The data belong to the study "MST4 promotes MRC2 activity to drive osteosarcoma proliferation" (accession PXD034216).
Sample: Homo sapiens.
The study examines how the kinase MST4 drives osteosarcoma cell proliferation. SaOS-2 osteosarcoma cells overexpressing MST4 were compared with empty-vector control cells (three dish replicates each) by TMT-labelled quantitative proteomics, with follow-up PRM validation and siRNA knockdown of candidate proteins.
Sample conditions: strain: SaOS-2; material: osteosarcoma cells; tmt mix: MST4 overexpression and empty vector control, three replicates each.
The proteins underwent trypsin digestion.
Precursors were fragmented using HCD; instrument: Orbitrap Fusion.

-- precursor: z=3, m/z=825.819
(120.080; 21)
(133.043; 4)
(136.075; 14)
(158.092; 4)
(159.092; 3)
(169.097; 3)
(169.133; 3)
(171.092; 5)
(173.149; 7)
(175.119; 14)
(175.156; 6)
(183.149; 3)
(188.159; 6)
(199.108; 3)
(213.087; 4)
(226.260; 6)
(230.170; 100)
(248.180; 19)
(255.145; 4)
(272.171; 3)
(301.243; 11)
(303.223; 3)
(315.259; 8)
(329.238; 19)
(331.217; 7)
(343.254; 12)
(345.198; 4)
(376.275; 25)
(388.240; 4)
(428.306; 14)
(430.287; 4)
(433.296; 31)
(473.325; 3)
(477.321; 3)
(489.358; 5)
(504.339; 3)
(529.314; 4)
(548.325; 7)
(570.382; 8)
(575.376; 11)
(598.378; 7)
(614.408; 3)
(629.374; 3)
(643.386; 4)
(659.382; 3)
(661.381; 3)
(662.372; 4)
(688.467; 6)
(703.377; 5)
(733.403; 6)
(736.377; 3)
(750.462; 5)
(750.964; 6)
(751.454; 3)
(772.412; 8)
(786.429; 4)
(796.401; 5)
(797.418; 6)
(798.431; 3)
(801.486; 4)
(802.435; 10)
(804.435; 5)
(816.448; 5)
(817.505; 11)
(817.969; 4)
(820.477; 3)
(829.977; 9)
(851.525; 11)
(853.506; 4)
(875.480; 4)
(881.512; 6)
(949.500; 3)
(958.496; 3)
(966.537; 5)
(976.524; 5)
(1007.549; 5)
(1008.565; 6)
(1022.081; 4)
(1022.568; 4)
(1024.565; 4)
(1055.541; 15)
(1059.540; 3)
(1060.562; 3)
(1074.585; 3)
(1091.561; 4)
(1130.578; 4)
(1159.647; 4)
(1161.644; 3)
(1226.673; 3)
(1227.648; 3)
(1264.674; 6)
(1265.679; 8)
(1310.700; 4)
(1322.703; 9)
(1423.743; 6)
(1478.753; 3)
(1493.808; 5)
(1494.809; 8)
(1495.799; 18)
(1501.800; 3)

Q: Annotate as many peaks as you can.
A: 376.275 is y1 +K[TMT6plex]; 433.296 is y2 +G; 548.325 is y3 +N[Deamidated]; 733.403 is y5 +GQ; 804.435 is y6 +A; 875.480 is y7 +A; 976.524 is y8 +T; 1091.561 is y9 +D; 829.977 is y12^2 +PLK[TMT6plex]; 1024.565 is y15^2 +FLE; 329.238 is b1 +[TMT6plex]-V; 428.306 is b2 +V; 575.376 is b3 +F; 688.467 is b4 +L; 817.505 is b5 +E; 750.462 is b9^2; 1022.081 is b15^2; 301.243 is a1; 120.080 is imm. F; 230.170 is cleaved tag; 750.964 is b9^2 iso1

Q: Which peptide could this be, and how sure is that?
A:
* [TMT6plex]-VVFLEPLK[TMT6plex]DTAAGQN[Deamidated]GK[TMT6plex]	99%

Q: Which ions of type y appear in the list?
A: y1, y2, y3, y5, y6, y7, y8, y9, y12 and y15.

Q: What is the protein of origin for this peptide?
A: Amphoterin-induced protein 2 (AMIGO2, Q86SJ2), residues 466 to 482.